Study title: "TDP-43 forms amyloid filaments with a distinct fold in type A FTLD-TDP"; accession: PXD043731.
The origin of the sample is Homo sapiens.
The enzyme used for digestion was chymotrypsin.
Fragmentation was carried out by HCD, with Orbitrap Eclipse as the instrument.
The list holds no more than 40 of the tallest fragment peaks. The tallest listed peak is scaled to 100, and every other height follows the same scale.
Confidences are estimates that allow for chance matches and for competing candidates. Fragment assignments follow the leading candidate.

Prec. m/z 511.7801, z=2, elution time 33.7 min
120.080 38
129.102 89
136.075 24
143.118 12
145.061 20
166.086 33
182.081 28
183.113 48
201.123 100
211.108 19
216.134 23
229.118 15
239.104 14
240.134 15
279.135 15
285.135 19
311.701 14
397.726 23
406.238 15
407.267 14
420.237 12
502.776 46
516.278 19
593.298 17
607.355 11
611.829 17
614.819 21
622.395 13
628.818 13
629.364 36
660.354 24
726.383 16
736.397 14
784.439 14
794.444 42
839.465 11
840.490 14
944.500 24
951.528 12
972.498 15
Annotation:
- 120.080: F immonium
- 166.086: y1
- 201.123: a2
- 211.108: b2-H2O
- 216.134: int SK
- 229.118: b2
- 311.701: y5²⁺
- 397.726: y7²⁺
- 407.267: y3
- 420.237: b8-H2O²⁺
- 502.776: precursor-H2O²⁺
- 622.395: y5
- 726.383: b7-H2O
- 794.444: y7
- 839.465: b8-H2O
Suggested sequence: EVGDSKKLF
Confidence: very strong
Runners-up: none found
Mods: none; Molecular formula: C46H75N11O15; Intensity explained: 43%; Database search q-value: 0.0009; Protein: Cold shock domain-containing protein E1 (CSDE1, O75534); Position in protein: 691-699; Species: Homo sapiens; Order taken from the database: E1-V2, G3-D4, S5-K6, K7-L8